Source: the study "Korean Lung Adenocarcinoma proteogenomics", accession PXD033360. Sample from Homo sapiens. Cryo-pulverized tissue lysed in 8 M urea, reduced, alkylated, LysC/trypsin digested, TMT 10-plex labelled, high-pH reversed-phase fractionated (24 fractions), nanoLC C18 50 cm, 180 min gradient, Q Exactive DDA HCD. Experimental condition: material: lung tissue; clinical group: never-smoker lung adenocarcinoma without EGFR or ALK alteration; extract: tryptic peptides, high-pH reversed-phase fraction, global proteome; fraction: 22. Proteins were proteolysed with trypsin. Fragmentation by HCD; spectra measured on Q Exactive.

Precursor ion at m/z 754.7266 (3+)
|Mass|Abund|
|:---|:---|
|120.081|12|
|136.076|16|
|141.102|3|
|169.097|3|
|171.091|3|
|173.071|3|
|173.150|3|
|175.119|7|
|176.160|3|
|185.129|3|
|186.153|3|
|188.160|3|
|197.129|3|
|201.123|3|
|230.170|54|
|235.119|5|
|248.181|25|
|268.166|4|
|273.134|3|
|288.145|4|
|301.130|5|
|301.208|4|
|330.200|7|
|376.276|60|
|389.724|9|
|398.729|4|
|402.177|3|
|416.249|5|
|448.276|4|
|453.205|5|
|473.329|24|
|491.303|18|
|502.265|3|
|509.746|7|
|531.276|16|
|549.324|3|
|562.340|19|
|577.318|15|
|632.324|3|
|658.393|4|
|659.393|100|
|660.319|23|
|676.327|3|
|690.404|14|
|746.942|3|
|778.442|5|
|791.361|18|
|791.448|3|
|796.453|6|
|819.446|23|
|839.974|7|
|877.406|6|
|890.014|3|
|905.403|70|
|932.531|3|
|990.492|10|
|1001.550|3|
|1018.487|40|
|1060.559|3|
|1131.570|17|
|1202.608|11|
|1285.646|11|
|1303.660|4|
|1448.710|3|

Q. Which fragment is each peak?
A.
659.393: y_4
905.403: b_5
376.276: y_1
230.170: cleaved tag
1018.487: b_6
660.319: b_3
562.340: y_3
491.303: y_2
791.361: b_4
1131.570: b_7
136.076: imm. Y
531.276: b_2
1202.608: b_8
1285.646: b_9-H2O
990.492: a_6
389.724: y_5-H2O++
330.200: y_4++
877.406: a_5
796.453: y_5
778.442: y_5-H2O
416.249: b_1
301.130: internal YH
235.119: internal HP
1303.660: b_9
398.729: y_5++
402.177: internal TYH
632.324: a_3
273.134: internal YH-CO
1448.710: b_10-H2O
1060.559: y_7
141.102: internal PA-CO
169.097: internal PA
185.129: internal LA

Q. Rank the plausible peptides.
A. {"[+229.1629]-WDEMNILATYHPADK[+229.1629]": "99%"}

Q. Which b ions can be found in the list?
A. b1, b2, b3, b4, b5, b6, b7, b8 and b9.

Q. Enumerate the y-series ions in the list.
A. y1, y2, y3, y4, y5 and y7.